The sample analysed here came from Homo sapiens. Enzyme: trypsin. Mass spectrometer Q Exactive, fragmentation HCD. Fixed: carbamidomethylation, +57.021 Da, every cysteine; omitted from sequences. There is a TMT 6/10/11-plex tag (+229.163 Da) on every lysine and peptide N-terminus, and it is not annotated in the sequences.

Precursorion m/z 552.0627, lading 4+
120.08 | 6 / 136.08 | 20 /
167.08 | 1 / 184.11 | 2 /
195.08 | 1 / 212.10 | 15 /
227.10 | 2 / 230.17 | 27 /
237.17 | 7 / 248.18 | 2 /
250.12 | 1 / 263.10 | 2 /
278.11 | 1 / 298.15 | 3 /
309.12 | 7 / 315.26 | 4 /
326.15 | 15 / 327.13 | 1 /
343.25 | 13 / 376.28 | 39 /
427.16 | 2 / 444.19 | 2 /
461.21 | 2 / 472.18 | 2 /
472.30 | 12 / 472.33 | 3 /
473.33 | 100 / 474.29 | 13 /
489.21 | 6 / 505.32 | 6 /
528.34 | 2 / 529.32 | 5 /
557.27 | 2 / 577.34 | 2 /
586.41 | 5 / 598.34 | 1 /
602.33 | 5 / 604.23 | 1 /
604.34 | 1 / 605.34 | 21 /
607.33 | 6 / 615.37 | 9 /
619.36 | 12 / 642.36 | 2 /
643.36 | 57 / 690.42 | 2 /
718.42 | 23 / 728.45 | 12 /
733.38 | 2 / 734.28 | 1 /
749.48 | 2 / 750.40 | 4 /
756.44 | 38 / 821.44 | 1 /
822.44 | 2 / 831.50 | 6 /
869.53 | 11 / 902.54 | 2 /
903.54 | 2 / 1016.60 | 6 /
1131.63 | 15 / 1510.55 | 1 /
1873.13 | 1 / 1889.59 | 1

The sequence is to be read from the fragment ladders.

The precursor at m/z 552.0627, charge 4+, has a neutral mass of 2204.222 Da.

y series, read from the C-terminus, starting from water plus a proton (19.018):
y1 376.28: +357.26 = K(+229.16)
y2 473.33: +97.05 = P
y3 586.41: +113.08 = L/I
y4 749.48: +163.07 = Y
Spacing between the final y ion and MH+: 1455.75 = an unresolved gap

Here is the b series, read from the N-terminus and starting from a proton (1.007):
b1 343.25: +342.24 = L/I with the terminal +229.16
b2 472.30: +129.05 = E
b3 529.32: +57.02 = G
b4 643.36: +114.04 = N
b5 756.44: +113.08 = L/I
b6 869.53: +113.09 = L/I
b7 1016.60: +147.07 = F
b8 1131.63: +115.03 = D

Between the cleavages of b 1131.63 and y 749.48, by the precursor mass: 325.13 = an unresolved gap

These steps get as far as LEGNLLFD<325.13>YLPK, leaving the gaps open. Mass does not tell L from I, so L stands for either.

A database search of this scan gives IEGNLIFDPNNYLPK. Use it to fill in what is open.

Gap 325.13 -> PNN (325.139)
Total: 2204.225 Da calculated, 2204.222 Da from the precursor.

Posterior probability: 99%
Annotation:
473.33: y2
643.36: b4
376.28: y1
756.44: b5
230.17: intact tag
136.08: imm. Y
212.10: internal PN
1131.63: b8
326.15: internal PNN
343.25: b1
728.45: a5
472.30: b2
869.53: b6
615.37: a4
237.17: y2++
1016.60: b7
120.08: imm. F
489.21: internal PNNY
529.32: b3
586.41: y3
315.26: a1
263.10: internal FD
749.48: y4
184.11: internal PN-CO
327.13: internal DPN
278.11: internal NY
250.12: internal NY-CO